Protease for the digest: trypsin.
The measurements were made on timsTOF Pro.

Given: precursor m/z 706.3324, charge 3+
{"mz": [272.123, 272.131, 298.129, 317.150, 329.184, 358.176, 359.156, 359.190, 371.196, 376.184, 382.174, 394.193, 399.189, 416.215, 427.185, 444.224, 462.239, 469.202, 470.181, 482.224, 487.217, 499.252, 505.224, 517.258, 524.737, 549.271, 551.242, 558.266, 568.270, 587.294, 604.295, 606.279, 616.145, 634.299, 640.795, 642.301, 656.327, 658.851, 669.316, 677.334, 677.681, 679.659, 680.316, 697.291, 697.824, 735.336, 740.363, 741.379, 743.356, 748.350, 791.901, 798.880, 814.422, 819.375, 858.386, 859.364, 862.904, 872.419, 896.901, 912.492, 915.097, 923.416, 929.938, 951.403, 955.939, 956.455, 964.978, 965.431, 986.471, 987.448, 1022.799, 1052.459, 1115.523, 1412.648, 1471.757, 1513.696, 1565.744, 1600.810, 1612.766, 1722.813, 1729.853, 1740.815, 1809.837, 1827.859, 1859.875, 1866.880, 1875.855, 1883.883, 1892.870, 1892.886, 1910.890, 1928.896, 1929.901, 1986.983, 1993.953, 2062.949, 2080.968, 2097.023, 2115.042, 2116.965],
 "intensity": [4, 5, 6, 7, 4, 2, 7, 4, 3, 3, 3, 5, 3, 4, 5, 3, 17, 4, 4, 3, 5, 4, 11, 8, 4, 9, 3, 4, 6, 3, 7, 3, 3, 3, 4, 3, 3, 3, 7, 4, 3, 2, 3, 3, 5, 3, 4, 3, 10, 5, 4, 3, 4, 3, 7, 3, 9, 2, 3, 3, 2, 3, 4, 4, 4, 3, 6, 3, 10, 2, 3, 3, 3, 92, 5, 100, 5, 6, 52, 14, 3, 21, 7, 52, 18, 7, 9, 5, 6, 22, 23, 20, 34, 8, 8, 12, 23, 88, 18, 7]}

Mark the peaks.
462.24 y4, 549.27 y5 +S, 743.36 y7 +GH, 858.39 y8 +D, 986.47 y9 +K, 1115.52 y10 +E, 558.27 y10++, 1412.65 y13 +PAE, 1513.70 y14 +T, 1612.77 y15 +V, 1740.82 y16 +Q, 1827.86 y17 +S, 1928.90 y18 +T, 505.22 b5, 604.30 b6 +V, 444.22 y4-H2O, 697.82 y13-H2O++, 748.35 y14-H2O++, 1722.81 y16-H2O, 1809.84 y17-H2O, 1910.89 y18-H2O, 955.94 y18-H2O++, 956.46 y18-NH3++, 272.12 b3-H2O, 359.16 b4-H2O, 487.22 b5-H2O, 819.38 b16-H2O++, 329.18 internal QVT, 399.19 internal TPAE, 416.22 internal TSQV, 427.19 internal PAEE, 1929.90 y18 iso1

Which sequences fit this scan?
STTSQVTPAEEKDGHSPMSK (confidence 99%)

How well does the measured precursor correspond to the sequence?
A theoretical m/z of 706.3320 puts the error at +0.5 ppm.

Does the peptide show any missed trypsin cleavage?
1 missed, following K12.